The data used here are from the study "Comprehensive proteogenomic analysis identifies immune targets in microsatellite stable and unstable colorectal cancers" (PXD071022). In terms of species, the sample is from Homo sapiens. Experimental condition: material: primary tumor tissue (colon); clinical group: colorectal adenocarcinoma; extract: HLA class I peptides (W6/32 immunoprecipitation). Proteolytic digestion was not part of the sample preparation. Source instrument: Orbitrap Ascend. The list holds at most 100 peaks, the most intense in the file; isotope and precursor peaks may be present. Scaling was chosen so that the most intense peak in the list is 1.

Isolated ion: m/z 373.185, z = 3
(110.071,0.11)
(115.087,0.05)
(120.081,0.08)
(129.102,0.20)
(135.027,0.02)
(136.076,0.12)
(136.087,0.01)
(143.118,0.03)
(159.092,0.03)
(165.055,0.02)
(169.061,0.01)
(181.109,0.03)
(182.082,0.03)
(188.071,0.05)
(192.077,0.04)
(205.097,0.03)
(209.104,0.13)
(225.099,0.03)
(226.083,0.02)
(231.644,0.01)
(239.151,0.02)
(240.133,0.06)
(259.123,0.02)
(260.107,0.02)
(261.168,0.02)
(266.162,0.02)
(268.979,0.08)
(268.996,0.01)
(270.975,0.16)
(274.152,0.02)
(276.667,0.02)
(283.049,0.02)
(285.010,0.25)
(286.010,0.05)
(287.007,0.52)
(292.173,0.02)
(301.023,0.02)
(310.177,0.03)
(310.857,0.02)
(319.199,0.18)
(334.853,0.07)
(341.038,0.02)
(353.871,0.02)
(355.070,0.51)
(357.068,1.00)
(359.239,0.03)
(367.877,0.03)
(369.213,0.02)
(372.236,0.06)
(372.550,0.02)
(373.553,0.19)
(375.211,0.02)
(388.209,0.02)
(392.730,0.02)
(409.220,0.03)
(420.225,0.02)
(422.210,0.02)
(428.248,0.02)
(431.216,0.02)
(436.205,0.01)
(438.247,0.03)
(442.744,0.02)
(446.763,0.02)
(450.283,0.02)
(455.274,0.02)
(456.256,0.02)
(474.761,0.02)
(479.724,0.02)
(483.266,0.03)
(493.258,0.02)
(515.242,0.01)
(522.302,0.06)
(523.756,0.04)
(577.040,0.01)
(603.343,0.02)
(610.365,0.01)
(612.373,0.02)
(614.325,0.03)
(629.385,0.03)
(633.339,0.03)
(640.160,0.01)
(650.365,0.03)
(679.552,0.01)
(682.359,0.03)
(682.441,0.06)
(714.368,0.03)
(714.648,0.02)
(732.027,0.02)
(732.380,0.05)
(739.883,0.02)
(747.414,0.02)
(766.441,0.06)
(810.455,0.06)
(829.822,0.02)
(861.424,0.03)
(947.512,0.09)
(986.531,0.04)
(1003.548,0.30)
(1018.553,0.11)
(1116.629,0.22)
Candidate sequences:
#1 AANEENRKW - 0.90
Modifications: none
Molecular formula: C47H72N16O16
Theoretical neutral mass: 1116.5312 Da
Cleavages seen: 5 of 8
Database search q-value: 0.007
Source protein: Adapter SH3BGRL (SH3BGRL, O75368)
Measured neutral mass: 1116.533 Da
Residues whose order the peaks leave open: A2-N3, N6-K8
Matched peaks: 115.087 a2, 159.092 W immonium, 205.097 y1, 422.210 y6-H2O 2+, 431.216 y6 2+, 479.724 y7-NH3 2+, 515.242 y8-NH3 2+, 523.756 y8 2+, 603.343 y4, 714.368 y5-H2O, 732.380 y5, 861.424 y6